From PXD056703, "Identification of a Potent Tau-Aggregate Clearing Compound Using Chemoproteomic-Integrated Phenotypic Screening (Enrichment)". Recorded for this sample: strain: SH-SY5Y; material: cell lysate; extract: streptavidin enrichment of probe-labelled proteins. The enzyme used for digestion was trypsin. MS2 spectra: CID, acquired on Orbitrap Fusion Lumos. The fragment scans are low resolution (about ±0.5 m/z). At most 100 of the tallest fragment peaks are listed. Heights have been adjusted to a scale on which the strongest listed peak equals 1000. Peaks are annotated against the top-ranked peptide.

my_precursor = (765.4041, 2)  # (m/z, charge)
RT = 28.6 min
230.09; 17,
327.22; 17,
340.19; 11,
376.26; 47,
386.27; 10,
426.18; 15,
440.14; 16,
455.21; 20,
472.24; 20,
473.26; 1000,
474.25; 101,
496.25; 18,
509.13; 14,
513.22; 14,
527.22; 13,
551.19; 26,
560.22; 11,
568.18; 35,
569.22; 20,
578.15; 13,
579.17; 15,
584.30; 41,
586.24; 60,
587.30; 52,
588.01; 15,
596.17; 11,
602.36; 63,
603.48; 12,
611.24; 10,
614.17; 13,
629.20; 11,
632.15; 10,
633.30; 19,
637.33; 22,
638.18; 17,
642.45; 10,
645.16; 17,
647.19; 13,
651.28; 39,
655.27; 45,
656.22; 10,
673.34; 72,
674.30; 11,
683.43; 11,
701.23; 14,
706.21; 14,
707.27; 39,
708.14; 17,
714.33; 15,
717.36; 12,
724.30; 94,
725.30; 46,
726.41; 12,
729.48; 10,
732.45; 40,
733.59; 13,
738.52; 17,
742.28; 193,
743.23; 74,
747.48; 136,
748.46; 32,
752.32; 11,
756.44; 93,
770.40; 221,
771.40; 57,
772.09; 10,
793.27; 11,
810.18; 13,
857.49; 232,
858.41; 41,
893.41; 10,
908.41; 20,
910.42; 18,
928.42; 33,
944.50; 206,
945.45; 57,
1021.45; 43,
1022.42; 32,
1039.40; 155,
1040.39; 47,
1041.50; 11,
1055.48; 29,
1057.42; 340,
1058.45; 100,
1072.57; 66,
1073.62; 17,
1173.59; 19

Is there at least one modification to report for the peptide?
Yes, specifically a TMT 6/10/11-plex tag on K13.

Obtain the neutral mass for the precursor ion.
1528.794 Da; that is (m/z − 1.00728) times 2.

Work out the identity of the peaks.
{"y1+ +K[TMT6plex]": 376.26, "y2+ +P": 473.26, "y3+ +E": 602.36, "y5+ +PA": 770.40, "y6+ +S": 857.49, "y7+ +S": 944.50, "y8+ +Q": 1072.57, "y11++ +GAT": 651.28, "b6+": 586.24, "b10+": 928.42, "b11+ +E": 1057.42, "y3-H2O+": 584.30, "y8-NH3+": 1055.48, "b6-H2O+": 568.18, "b7-H2O+": 655.27, "b8-H2O+": 742.28, "b11-H2O+": 1039.40, "p-H2O++": 756.44, "y2+ 13C": 474.25, "y3+ 13C": 603.48, "y5+ 13C": 771.40, "y6+ 13C": 858.41, "y7+ 13C": 945.45, "b11+ 13C": 1058.45, "y8+ 13C": 1073.62}

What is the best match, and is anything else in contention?
IDGATQSSPAEPK[TMT6plex]
Conf.: very high

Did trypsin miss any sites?
None.